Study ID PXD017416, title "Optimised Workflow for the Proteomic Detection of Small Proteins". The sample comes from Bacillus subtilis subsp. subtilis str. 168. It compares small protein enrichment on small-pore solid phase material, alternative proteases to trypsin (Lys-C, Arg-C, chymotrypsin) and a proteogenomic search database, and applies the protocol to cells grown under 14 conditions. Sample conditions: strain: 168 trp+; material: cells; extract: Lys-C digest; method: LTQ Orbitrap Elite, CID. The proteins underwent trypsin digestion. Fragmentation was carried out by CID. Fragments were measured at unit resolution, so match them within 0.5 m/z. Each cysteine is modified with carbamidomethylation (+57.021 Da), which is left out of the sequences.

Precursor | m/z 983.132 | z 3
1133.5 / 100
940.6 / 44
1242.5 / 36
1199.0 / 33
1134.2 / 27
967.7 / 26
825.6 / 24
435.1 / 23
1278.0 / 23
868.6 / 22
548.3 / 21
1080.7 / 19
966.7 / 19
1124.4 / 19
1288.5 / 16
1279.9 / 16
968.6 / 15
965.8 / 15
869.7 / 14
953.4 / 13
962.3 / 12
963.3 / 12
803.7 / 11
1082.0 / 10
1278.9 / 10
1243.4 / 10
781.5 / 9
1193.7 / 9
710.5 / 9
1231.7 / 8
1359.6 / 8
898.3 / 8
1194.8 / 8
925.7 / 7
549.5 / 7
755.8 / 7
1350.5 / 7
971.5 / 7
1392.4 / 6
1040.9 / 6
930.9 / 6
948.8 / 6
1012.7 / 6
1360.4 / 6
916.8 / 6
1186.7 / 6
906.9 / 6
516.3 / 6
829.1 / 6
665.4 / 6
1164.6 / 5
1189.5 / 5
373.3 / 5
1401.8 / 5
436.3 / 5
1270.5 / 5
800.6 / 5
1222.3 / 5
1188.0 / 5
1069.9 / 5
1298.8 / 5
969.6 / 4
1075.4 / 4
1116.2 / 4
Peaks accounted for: 373.3 -> y3+, 710.5 -> y6+, 781.5 -> y7+, 868.6 -> y8+, 435.1 -> y8++, 967.7 -> y9+, 1080.7 -> y10+, 1193.7 -> y11+, 898.3 -> y16++, 1133.5 -> y20++, 1199.0 -> y21++, 1242.5 -> y22++, 1278.0 -> y23++, 1359.6 -> y24++, 940.6 -> y25+++, 1040.9 -> b18++, 1188.0 -> b21++, 1231.7 -> b22++, 1288.5 -> b23++, 665.4 -> b6-H2O+, 803.7 -> b14-H2O++, 869.7 -> y8+ 13C, 968.6 -> y9+ 13C, 1194.8 -> y11+ 13C
Leading candidate: ETYASMPEDERENAMLIVSAHSLPEK [secure, 99%]
Mods: none | Elemental formula: C125H199N33O45S2 | Monoisotopic mass: 2946.3739 Da | Matched intensity: 56% | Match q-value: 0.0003 | Source protein: Coproporphyrin III ferrochelatase (cpfC, P32396) | Protein's organism: Bacillus subtilis | Observed mass: 2946.374 Da